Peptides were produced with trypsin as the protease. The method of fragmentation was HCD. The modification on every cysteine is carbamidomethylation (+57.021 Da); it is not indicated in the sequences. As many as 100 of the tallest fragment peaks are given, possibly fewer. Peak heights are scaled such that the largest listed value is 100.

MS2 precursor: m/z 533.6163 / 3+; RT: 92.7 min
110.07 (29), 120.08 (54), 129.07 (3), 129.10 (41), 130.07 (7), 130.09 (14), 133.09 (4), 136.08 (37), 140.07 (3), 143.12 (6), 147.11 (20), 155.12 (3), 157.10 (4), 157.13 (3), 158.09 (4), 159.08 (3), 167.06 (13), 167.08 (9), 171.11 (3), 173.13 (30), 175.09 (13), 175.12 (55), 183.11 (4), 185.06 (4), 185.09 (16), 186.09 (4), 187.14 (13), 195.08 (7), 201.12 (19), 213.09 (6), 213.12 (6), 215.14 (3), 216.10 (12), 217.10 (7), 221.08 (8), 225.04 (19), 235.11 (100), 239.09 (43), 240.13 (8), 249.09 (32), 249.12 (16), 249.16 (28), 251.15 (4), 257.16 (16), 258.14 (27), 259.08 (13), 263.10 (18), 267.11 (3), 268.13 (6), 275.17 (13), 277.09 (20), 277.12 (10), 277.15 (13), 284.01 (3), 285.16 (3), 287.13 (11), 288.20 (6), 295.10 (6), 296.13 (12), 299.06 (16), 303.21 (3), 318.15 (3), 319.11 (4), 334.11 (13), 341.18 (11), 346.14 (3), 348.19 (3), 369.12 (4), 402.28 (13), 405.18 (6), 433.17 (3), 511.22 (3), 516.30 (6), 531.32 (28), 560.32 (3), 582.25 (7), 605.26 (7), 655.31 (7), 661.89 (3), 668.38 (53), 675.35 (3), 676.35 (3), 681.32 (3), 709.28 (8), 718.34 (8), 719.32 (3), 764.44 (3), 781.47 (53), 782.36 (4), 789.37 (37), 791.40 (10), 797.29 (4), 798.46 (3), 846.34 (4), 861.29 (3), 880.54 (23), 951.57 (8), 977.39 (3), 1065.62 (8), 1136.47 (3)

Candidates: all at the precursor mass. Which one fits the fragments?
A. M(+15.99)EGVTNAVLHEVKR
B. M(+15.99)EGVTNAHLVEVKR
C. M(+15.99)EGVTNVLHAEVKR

Answer: A

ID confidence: confident
Peaks accounted for:
- H immonium, 110.07
- y1-NH3, 158.09
- y1, 175.12
- b2-CH4SO, 213.09
- internal-GVT-H2O, 240.13
- a2, 249.09
- y4-H2O++, 257.16
- internal-GVT, 258.14
- b2-H2O, 259.08
- b2, 277.09
- internal-NAV, 285.16
- internal-TNA, 287.13
- y2, 303.21
- b3, 334.11
- y3, 402.28
- a4, 405.18
- b4, 433.17
- y4, 531.32
- b7-CH4SO, 655.31
- y12++, 661.89
- y5, 668.38
- y6-NH3, 764.44
- y6, 781.47
- y7, 880.54
- y8, 951.57
- y9, 1065.62